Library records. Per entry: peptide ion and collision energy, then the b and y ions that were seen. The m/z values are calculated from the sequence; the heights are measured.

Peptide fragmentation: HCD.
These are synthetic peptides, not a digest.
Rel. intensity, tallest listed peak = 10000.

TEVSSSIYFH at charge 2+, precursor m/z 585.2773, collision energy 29
    mass:231.098; ab:10000; ann:b2
    mass:840.389; ab:6201; ann:y7
    mass:939.457; ab:5498; ann:y8
    mass:156.077; ab:3101; ann:y1
    mass:303.145; ab:2600; ann:y2
    mass:753.357; ab:2000; ann:y6
    mass:466.208; ab:1700; ann:y3
    mass:666.325; ab:1400; ann:y5
    mass:330.166; ab:1200; ann:b3
    mass:579.293; ab:900; ann:y4

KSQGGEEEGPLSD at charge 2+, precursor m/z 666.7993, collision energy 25
    mass:221.077; ab:10000; ann:y2
    mass:600.281; ab:6499; ann:b12^2
    mass:1112.522; ab:5601; ann:b11
    mass:500.223; ab:4399; ann:b10^2
    mass:902.385; ab:3999; ann:b9
    mass:556.765; ab:3101; ann:b11^2
    mass:845.364; ab:2500; ann:b8
    mass:431.214; ab:2400; ann:y4
    mass:488.235; ab:2100; ann:y5
    mass:716.321; ab:1200; ann:b7
    mass:587.278; ab:1100; ann:b6
    mass:344.193; ab:800; ann:b3
    mass:451.696; ab:700; ann:b9^2
    mass:134.045; ab:600; ann:y1
    mass:617.278; ab:600; ann:y6
    mass:216.134; ab:500; ann:b2
    mass:746.320; ab:400; ann:y7
    mass:401.214; ab:300; ann:b4
    mass:458.236; ab:300; ann:b5
    mass:989.406; ab:300; ann:y10
    mass:334.161; ab:200; ann:y3
    mass:1117.464; ab:100; ann:y11

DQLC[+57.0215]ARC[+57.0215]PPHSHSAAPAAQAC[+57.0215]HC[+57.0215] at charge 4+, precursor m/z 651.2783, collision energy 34
    mass:844.873; ab:10000; ann:b15^2
    mass:316.107; ab:6699; ann:y2
    mass:457.684; ab:4900; ann:y8^2
    mass:547.175; ab:4700; ann:y4
    mass:809.354; ab:4299; ann:b14^2
    mass:746.271; ab:3701; ann:y6
    mass:476.138; ab:3501; ann:y3
    mass:179.048; ab:3401; ann:y1
    mass:244.093; ab:3301; ann:b2
    mass:773.836; ab:2600; ann:b13^2
    mass:817.308; ab:2300; ann:y7
    mass:730.320; ab:1899; ann:b12^2
    mass:516.226; ab:1801; ann:b13^3
    mass:563.584; ab:1700; ann:b15^3
    mass:539.905; ab:1600; ann:b14^3
    mass:675.234; ab:1500; ann:y5
    mass:914.361; ab:1400; ann:y8
    mass:928.918; ab:1400; ann:b17^2
    mass:643.293; ab:800; ann:b18^3
    mass:661.790; ab:800; ann:b11^2
    mass:618.274; ab:700; ann:b10^2
    mass:904.376; ab:600; ann:b7
    mass:357.177; ab:500; ann:b3
    mass:487.215; ab:500; ann:b12^3
    mass:534.561; ab:500; ann:y15^3
    mass:744.346; ab:500; ann:b6
    mass:964.436; ab:500; ann:b18^2
    mass:501.218; ab:400; ann:b8^2
    mass:274.091; ab:300; ann:y4^2
    mass:338.121; ab:300; ann:y5^2
    mass:373.639; ab:300; ann:y6^2
    mass:493.203; ab:300; ann:y9^2
    mass:595.935; ab:300; ann:b16^3
    mass:619.614; ab:300; ann:b17^3
    mass:893.399; ab:300; ann:b16^2
    mass:1235.541; ab:300; ann:b10
    mass:452.692; ab:200; ann:b7^2
    mass:502.210; ab:200; ann:y14^3
    mass:749.312; ab:200; ann:y20^3
    mass:787.007; ab:200; ann:y21^3
    mass:549.745; ab:100; ann:b9^2
    mass:1001.429; ab:100; ann:b8

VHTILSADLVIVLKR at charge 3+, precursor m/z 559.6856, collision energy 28
    mass:720.961; ab:10000; ann:y13^2
    mass:628.450; ab:9102; ann:y5
    mass:237.135; ab:7798; ann:b2
    mass:515.366; ab:5601; ann:y4
    mass:837.446; ab:3899; ann:b8
    mass:613.895; ab:3501; ann:y11^2
    mass:950.531; ab:3201; ann:b9
    mass:727.519; ab:2900; ann:y6
    mass:314.729; ab:2500; ann:y5^2
    mass:416.298; ab:2300; ann:y3
    mass:670.437; ab:1899; ann:y12^2
    mass:175.119; ab:1500; ann:y1
    mass:338.182; ab:1500; ann:b3
    mass:1049.599; ab:1500; ann:b10
    mass:420.805; ab:1400; ann:y7^2
    mass:557.353; ab:1400; ann:y10^2
    mass:364.263; ab:1200; ann:y6^2
    mass:955.630; ab:1100; ann:y8
    mass:1113.699; ab:1100; ann:y10
    mass:722.420; ab:1000; ann:b7
    mass:1226.783; ab:1000; ann:y11
    mass:419.227; ab:900; ann:b8^2
    mass:475.769; ab:900; ann:b9^2
    mass:303.214; ab:800; ann:y2
    mass:564.350; ab:800; ann:b5
    mass:840.603; ab:800; ann:y7
    mass:525.303; ab:700; ann:b10^2
    mass:258.187; ab:500; ann:y4^2
    mass:451.266; ab:500; ann:b4
    mass:478.319; ab:400; ann:y8^2
    mass:651.382; ab:400; ann:b6
    mass:1026.667; ab:400; ann:y9
    mass:513.837; ab:200; ann:y9^2
    mass:581.845; ab:200; ann:b11^2

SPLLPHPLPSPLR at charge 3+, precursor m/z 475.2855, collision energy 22
    mass:620.382; ab:10000; ann:y11^2
    mass:569.341; ab:9600; ann:y5
    mass:507.298; ab:6899; ann:y9^2
    mass:428.258; ab:4800; ann:b8^2
    mass:563.840; ab:3401; ann:y10^2
    mass:185.092; ab:2600; ann:b2
    mass:779.477; ab:2300; ann:y7
    mass:390.242; ab:2000; ann:y7^2
    mass:298.176; ab:1899; ann:b3
    mass:645.372; ab:1700; ann:b6
    mass:411.260; ab:1500; ann:b4
    mass:458.772; ab:1500; ann:y8^2
    mass:285.174; ab:1200; ann:y5^2
    mass:508.313; ab:1000; ann:b5
    mass:668.909; ab:1000; ann:y12^2
    mass:371.716; ab:600; ann:b7^2
    mass:323.190; ab:500; ann:b6^2
    mass:855.509; ab:300; ann:b8
    mass:175.119; ab:200; ann:y1
    mass:472.288; ab:200; ann:y4
    mass:682.425; ab:200; ann:y6

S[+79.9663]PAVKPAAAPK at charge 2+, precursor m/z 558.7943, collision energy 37
    mass:244.166; ab:10000; ann:y2
    mass:554.330; ab:7402; ann:y6
    mass:781.493; ab:6001; ann:y8
    mass:682.425; ab:3101; ann:y7
    mass:475.295; ab:2700; ann:y10^2
    mass:147.113; ab:1600; ann:y1
    mass:336.096; ab:1500; ann:b3
    mass:852.530; ab:1300; ann:y9
    mass:315.203; ab:1200; ann:y3
    mass:265.058; ab:800; ann:b2
    mass:386.240; ab:500; ann:y4
    mass:426.769; ab:400; ann:y9^2
    mass:457.277; ab:300; ann:y5
    mass:873.423; ab:300; ann:b9
    mass:341.716; ab:200; ann:y7^2
    mass:391.250; ab:200; ann:y8^2
    mass:435.164; ab:100; ann:b4

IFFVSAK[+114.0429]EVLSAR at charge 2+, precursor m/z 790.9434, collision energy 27
    mass:1074.590; ab:10000; ann:y9
    mass:660.867; ab:4900; ann:y11^2
    mass:408.228; ab:4500; ann:b3
    mass:261.160; ab:3899; ann:b2
    mass:1173.659; ab:2900; ann:y10
    mass:333.188; ab:2700; ann:y3
    mass:916.521; ab:2700; ann:y7
    mass:987.558; ab:2600; ann:y8
    mass:734.401; ab:2400; ann:y12^2
    mass:1320.727; ab:2300; ann:y11
    mass:674.383; ab:2100; ann:y6
    mass:587.333; ab:1700; ann:y10^2
    mass:446.272; ab:1600; ann:y4
    mass:537.799; ab:1100; ann:y9^2
    mass:545.341; ab:1000; ann:y5
    mass:507.297; ab:900; ann:b4
    mass:1248.699; ab:800; ann:b10
    mass:1135.615; ab:700; ann:b9
    mass:175.119; ab:500; ann:y1
    mass:246.156; ab:500; ann:y2
    mass:907.504; ab:500; ann:b7
    mass:665.366; ab:400; ann:b6
    mass:494.283; ab:300; ann:y8^2
    mass:594.329; ab:300; ann:b5
    mass:1036.546; ab:300; ann:b8
    mass:1406.768; ab:200; ann:b12
    mass:1335.731; ab:100; ann:b11

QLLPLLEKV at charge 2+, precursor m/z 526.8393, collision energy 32
    mass:698.445; ab:10000; ann:y6
    mass:349.726; ab:5601; ann:y6^2
    mass:811.529; ab:3301; ann:y7
    mass:242.150; ab:3000; ann:b2
    mass:246.181; ab:2600; ann:y2
    mass:355.234; ab:2300; ann:b3
    mass:488.308; ab:2200; ann:y4
    mass:375.224; ab:1400; ann:y3
    mass:601.392; ab:1200; ann:y5
    mass:468.300; ab:1000; ann:b8^2
    mass:406.268; ab:400; ann:y7^2
    mass:924.613; ab:400; ann:y8
    mass:118.086; ab:300; ann:y1
    mass:452.287; ab:200; ann:b4
    mass:565.371; ab:200; ann:b5
    mass:807.497; ab:100; ann:b7

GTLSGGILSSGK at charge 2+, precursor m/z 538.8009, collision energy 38
    mass:805.441; ab:10000; ann:y9
    mass:378.198; ab:9302; ann:y4
    mass:718.409; ab:7100; ann:y8
    mass:491.282; ab:6802; ann:y5
    mass:510.290; ab:6602; ann:y11^2
    mass:291.166; ab:5000; ann:y3
    mass:204.134; ab:2500; ann:y2
    mass:159.076; ab:2300; ann:b2
    mass:661.388; ab:2100; ann:y7
    mass:147.113; ab:1500; ann:y1
    mass:918.525; ab:1400; ann:y10
    mass:604.366; ab:1000; ann:y6
    mass:272.160; ab:400; ann:b3
    mass:359.193; ab:400; ann:b4
    mass:416.214; ab:100; ann:b5

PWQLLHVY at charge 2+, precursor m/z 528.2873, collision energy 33
    mass:388.216; ab:10000; ann:b6^2
    mass:182.081; ab:8301; ann:y1
    mass:284.139; ab:5400; ann:b2
    mass:638.366; ab:4800; ann:b5
    mass:525.282; ab:4600; ann:b4
    mass:412.198; ab:4399; ann:b3
    mass:418.208; ab:4399; ann:y3
    mass:958.515; ab:2800; ann:y7
    mass:772.435; ab:2600; ann:y6
    mass:775.425; ab:2600; ann:b6
    mass:281.150; ab:1300; ann:y2
    mass:874.493; ab:1300; ann:b7